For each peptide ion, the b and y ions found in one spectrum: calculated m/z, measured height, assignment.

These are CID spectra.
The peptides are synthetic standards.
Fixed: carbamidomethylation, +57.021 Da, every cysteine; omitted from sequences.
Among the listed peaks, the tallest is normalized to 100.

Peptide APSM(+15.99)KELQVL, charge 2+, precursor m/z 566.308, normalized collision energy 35
169.097 1 b2
231.170 12 y2
256.129 1 b3
266.133 1 b5(2+)
330.655 1 b6(2+)
359.229 3 y3
387.197 3 b7(2+)
403.165 5 b4
451.226 19 b8(2+)
472.313 2 y4
482.263 6 y8(2+)
500.760 100 b9(2+)
530.789 31 y9(2+)
531.260 31 b5
601.356 1 y5
660.302 4 b6
729.451 4 y6
773.386 10 b7
876.486 1 y7
901.445 29 b8
963.518 8 y8
1000.513 3 b9
1060.571 1 y9

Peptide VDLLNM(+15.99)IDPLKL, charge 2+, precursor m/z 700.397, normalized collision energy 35
215.103 1 b2
260.197 17 y2
328.187 15 b3
373.281 2 y3
423.244 1 y7(2+)
441.271 11 b4
470.334 87 y4
480.265 1 y8(2+)
536.807 3 y9(2+)
555.314 8 b5
585.361 34 y5
593.349 38 y10(2+)
634.850 27 b11(2+)
650.863 4 y11(2+)
702.349 1 b6
815.433 40 b7
845.480 11 y7
930.460 92 b8
959.523 51 y8
1027.513 2 b9
1072.607 14 y9
1140.597 100 b10
1185.691 4 y10
1268.692 3 b11
1300.718 1 y11

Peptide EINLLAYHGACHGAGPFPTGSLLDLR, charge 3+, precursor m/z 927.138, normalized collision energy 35
288.203 19 y2
315.203 1 y5(2+)
357.177 5 b3
403.230 1 y3
470.261 7 b4
477.756 1 b8(2+)
486.280 3 y9(2+)
506.267 1 b9(2+)
516.314 1 y4
559.814 1 y10(2+)
583.345 6 b5
608.340 3 y11(2+)
629.398 1 y5
636.851 6 y12(2+)
654.382 7 b6
672.370 1 y13(2+)
690.330 4 b12(2+)
700.880 6 y14(2+)
716.430 3 y6
718.841 11 b13(2+)
754.359 23 b14(2+)
769.410 8 y15(2+)
773.452 10 y7
782.870 28 b15(2+)
817.445 3 b7
831.396 4 b16(2+)
849.425 5 y16(2+)
874.499 14 y8
884.944 12 y17(2+)
904.930 19 b17(2+)
913.454 27 y18(2+)
953.457 2 b18(2+)
954.504 7 b8
971.552 41 y9
981.984 34 y19(2+)
1003.981 3 b19(2+)
1011.526 3 b9
1032.491 7 b20(2+)
1063.516 37 y20(2+)
1076.007 1 b21(2+)
1082.563 5 b10
1099.034 66 y21(2+)
1118.620 3 y10
1132.549 2 b22(2+)
1155.576 41 y22(2+)
1189.092 4 b23(2+)
1212.118 6 y23(2+)
1215.673 17 y11
1242.594 4 b11
1246.605 100 b24(2+)
1269.140 12 y24(2+)
1272.695 21 y12
1303.147 5 b25(2+)
1325.682 1 y25(2+)
1343.732 4 y13
1379.652 7 b12
1400.753 8 y14
1436.674 1 b13
1507.711 4 b14
1537.812 1 y15
1564.733 2 b15
1661.785 1 b16
1697.843 1 y16
1808.854 1 b17
1825.901 1 y18

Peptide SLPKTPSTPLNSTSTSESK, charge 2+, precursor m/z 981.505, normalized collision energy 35
298.176 1 b3
363.187 1 y3
426.271 1 b4
450.219 1 y4
527.257 13 y10(2+)
527.319 13 b5
551.267 1 y5
568.819 1 b11(2+)
575.783 1 y11(2+)
612.335 5 b12(2+)
624.372 1 b6
626.307 1 y12(2+)
638.299 1 y6
662.859 1 b13(2+)
669.823 1 y13(2+)
706.375 1 b14(2+)
711.404 1 b7
718.349 2 y14(2+)
739.347 2 y7
756.899 1 b15(2+)
768.873 3 y15(2+)
800.415 1 b16(2+)
812.451 3 b8
826.379 3 y8
832.921 2 y16(2+)
864.936 1 b17(2+)
881.447 100 y17(2+)
908.452 3 b18(2+)
909.504 1 b9
937.989 7 y18(2+)
940.422 4 y9
1022.588 2 b10
1053.506 1 y10
1136.631 2 b11
1150.559 18 y11
1223.663 1 b12
1251.606 3 y12
1338.638 3 y13
1435.691 80 y14
1512.790 1 b15
1536.739 18 y15
1599.822 1 b16
1664.834 2 y16
1728.865 2 b17
1761.886 1 y17
1815.897 1 b18

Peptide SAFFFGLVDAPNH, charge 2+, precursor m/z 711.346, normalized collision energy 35
270.120 3 y2
306.145 14 b3
367.172 45 y3
383.198 1 y7(2+)
438.210 55 y4
453.213 14 b4
485.243 2 y9(2+)
553.237 87 y5
558.777 8 y10(2+)
600.282 27 b5
632.311 47 y11(2+)
652.305 69 y6
657.303 8 b6
765.389 18 y7
770.387 36 b7
822.410 100 y8
869.456 51 b8
969.479 68 y9
984.483 44 b9
1055.520 49 b10
1116.547 25 y10
1152.572 1 b11
1263.616 3 y11
1266.615 2 b12
1334.653 1 y12

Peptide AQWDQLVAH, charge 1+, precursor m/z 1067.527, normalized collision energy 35
326.182 8 y3
386.182 3 b3
439.266 13 y4
501.209 13 b4
567.325 25 y5
629.268 12 b5
682.352 17 y6
742.352 69 b6
841.420 88 b7
868.431 30 y7
912.457 100 b8
996.490 1 y8

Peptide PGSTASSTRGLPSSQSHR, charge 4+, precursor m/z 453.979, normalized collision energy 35
133.741 1 y3(3+)
155.081 9 b2
156.593 3 y2(2+)
175.119 8 y1
176.428 1 y4(3+)
200.109 6 y3(2+)
205.438 1 y5(3+)
234.449 2 y6(3+)
242.114 7 b3
264.138 5 y4(2+)
266.800 1 y7(3+)
304.495 1 y8(3+)
307.654 19 y5(2+)
312.178 18 y2
323.502 5 y9(3+)
343.161 4 b4
351.170 3 y6(2+)
375.535 3 y10(3+)
399.210 100 y3
409.218 6 y11(3+)
414.198 12 b5
438.229 11 y12(3+)
456.238 1 y8(2+)
467.239 8 y13(3+)
484.749 7 y9(2+)
490.918 17 y14(3+)
501.230 4 b6
508.262 46 b11(2+)
524.601 17 y15(3+)
527.268 28 y4
546.933 10 b17(3+)
553.612 27 y16(3+)
562.800 11 y10(2+)
572.619 40 y17(3+)
588.262 5 b7
600.304 29 b13(2+)
613.323 4 y11(2+)
614.300 18 y5
643.820 8 b14(2+)
656.839 11 y12(2+)
689.310 1 b8
700.355 25 y13(2+)
701.333 12 y6
707.850 4 b15(2+)
735.874 25 y14(2+)
751.366 3 b16(2+)
786.398 7 y15(2+)
798.385 11 y7
845.411 1 b9
858.425 1 y17(2+)
902.433 1 b10
968.491 1 y9
1015.517 5 b11
1112.569 1 b12

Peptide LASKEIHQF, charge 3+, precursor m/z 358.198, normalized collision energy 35
166.086 2 y1
185.128 10 b2
200.631 1 b4(2+)
216.106 1 y3(2+)
265.153 1 b5(2+)
272.160 1 b3
272.648 1 y4(2+)
294.145 2 y2
321.695 1 b6(2+)
337.169 2 y5(2+)
390.224 4 b7(2+)
400.255 1 b4
401.216 1 y6(2+)
431.204 2 y3
444.732 86 y7(2+)
454.253 5 b8(2+)
480.251 100 y8(2+)
529.298 1 b5
544.288 1 y4
642.382 1 b6
673.330 2 y5
779.441 1 b7
801.425 1 y6

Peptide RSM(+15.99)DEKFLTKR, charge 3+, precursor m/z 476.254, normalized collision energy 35
152.111 1 y2(2+)
175.119 20 y1
196.092 1 b3(2+)
244.140 1 b2
259.176 6 y4(2+)
303.214 4 y2
318.126 1 b5(2+)
332.711 29 y5(2+)
382.174 1 b6(2+)
391.176 6 b3
396.758 24 y6(2+)
404.262 27 y3
461.279 100 y7(2+)
506.203 77 b4
512.250 7 b8(2+)
517.346 41 y4
562.774 3 b9(2+)
592.311 2 y9(2+)
626.821 20 b10(2+)
635.245 22 b5
635.827 12 y10(2+)
664.414 45 y5
763.340 11 b6
792.509 2 y6
910.409 1 b7
921.552 1 y7
1023.493 1 b8
1036.579 1 y8
1124.541 1 b9

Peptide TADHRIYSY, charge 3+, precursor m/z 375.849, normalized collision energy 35
173.092 2 b2
182.081 15 y1
213.093 1 b4(2+)
269.113 4 y2
288.119 1 b3
291.143 1 b5(2+)
347.685 2 b6(2+)
351.184 1 y5(2+)
419.714 2 y6(2+)
425.178 1 b4
429.217 12 b7(2+)
432.177 1 y3
472.733 100 b8(2+)
477.227 8 y7(2+)
512.746 6 y8(2+)
545.261 1 y4
581.279 1 b5
694.363 1 b6
701.362 1 y5
857.426 1 b7

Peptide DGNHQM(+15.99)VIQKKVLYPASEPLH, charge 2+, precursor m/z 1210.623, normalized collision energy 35
366.214 13 y3
424.158 2 b4
495.256 2 y4
552.216 5 b5
563.301 1 y10(2+)
582.288 6 y5
584.282 1 b10(2+)
648.330 1 b11(2+)
653.325 3 y6
691.396 1 y12(2+)
699.252 4 b6
750.378 100 y7
754.406 1 b13(2+)
755.425 1 y13(2+)
798.320 9 b7
835.938 1 b14(2+)
861.501 1 y15(2+)
884.464 1 b15(2+)
911.404 12 b8
913.441 52 y8
919.983 1 b16(2+)
935.019 1 y16(2+)
963.499 2 b17(2+)
999.048 4 y17(2+)
1026.526 26 y9
1028.020 22 b18(2+)
1039.463 9 b9
1067.578 13 y18(2+)
1076.546 5 b19(2+)
1124.599 12 y19(2+)
1125.594 30 y10
1133.089 46 b20(2+)
1153.110 86 y20(2+)
1167.557 10 b10

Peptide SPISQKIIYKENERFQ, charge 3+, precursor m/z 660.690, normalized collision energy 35
185.092 1 b2
290.148 1 y4(2+)
294.145 2 y2
298.176 6 b3
321.184 1 b6(2+)
347.169 1 y5(2+)
377.727 1 b7(2+)
385.208 3 b4
411.691 1 y6(2+)
434.269 2 b8(2+)
450.246 9 y3
475.738 16 y7(2+)
513.267 4 b5
557.270 14 y8(2+)
579.289 13 y4
579.848 13 b10(2+)
613.812 10 y9(2+)
641.362 9 b6
644.369 8 b11(2+)
670.354 11 y10(2+)
693.331 27 y5
701.390 4 b12(2+)
734.401 14 y11(2+)
754.446 10 b7
765.912 4 b13(2+)
798.431 16 y12(2+)
822.374 55 y6
841.947 100 y13(2+)
843.962 11 b14(2+)
867.530 16 b8
898.489 72 y14(2+)
917.497 20 b15(2+)
947.015 3 y15(2+)
950.469 14 y7
1030.593 14 b9
1113.532 10 y8
1158.688 2 b10
1226.616 5 y9
1287.731 1 b11
1339.700 2 y10
1401.774 1 b12
1467.795 1 y11
1595.854 1 y12

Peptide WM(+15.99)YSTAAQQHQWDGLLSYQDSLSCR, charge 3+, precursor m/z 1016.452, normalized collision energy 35
334.122 9 b2
335.150 5 y2
369.166 1 y6(2+)
422.182 14 y3
433.195 5 y7(2+)
497.185 6 b3
535.266 9 y4
558.243 2 y9(2+)
584.217 3 b4
610.761 4 b10(2+)
614.785 7 y10(2+)
622.298 35 y5
671.327 3 y11(2+)
674.791 3 b11(2+)
685.265 3 b5
699.838 5 y12(2+)
737.325 35 y6
756.302 3 b6
757.351 7 y13(2+)
767.830 4 b12(2+)
827.339 7 b7
850.391 14 y14(2+)
853.854 5 b14(2+)
865.383 42 y7
914.420 5 y15(2+)
955.398 8 b8
966.939 22 b16(2+)
982.950 13 y16(2+)
1010.455 1 b17(2+)
1028.447 35 y8
1046.979 4 y17(2+)
1083.456 11 b9
1111.008 5 y18(2+)
1115.479 100 y9
1156.016 2 b19(2+)
1220.515 4 b10
1228.563 42 y10
1257.045 3 b21(2+)
1341.647 8 y11
1357.103 3 b23(2+)
1398.668 33 y12
1513.695 11 y13
1534.653 3 b12
1649.680 2 b13
1699.774 4 y14
1706.702 1 b14
1819.786 1 b15
1827.833 2 y15
1932.870 1 b16

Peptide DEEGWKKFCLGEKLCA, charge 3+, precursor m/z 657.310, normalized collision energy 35
245.077 10 b2
246.136 2 y4(2+)
250.086 6 y2
339.168 2 y6(2+)
363.170 2 y3
373.161 1 b6(2+)
374.119 6 b3
431.141 4 b4
437.209 2 b7(2+)
475.725 2 y8(2+)
491.265 5 y4
510.743 6 b8(2+)
549.260 5 y9(2+)
590.758 17 b9(2+)
613.307 100 y10(2+)
617.220 6 b5
620.307 13 y5
647.300 7 b10(2+)
675.811 1 b11(2+)
677.329 33 y6
677.354 33 y11(2+)
740.332 8 b12(2+)
745.315 4 b6
770.394 13 y12(2+)
790.413 17 y7
798.905 27 y13(2+)
804.380 13 b13(2+)
860.922 12 b14(2+)
863.426 29 y14(2+)
873.410 6 b7
927.948 3 y15(2+)
940.937 6 b15(2+)
950.443 6 y8
1020.479 2 b8
1097.512 5 y9
1180.509 1 b9
1225.607 1 y10
1479.657 1 b12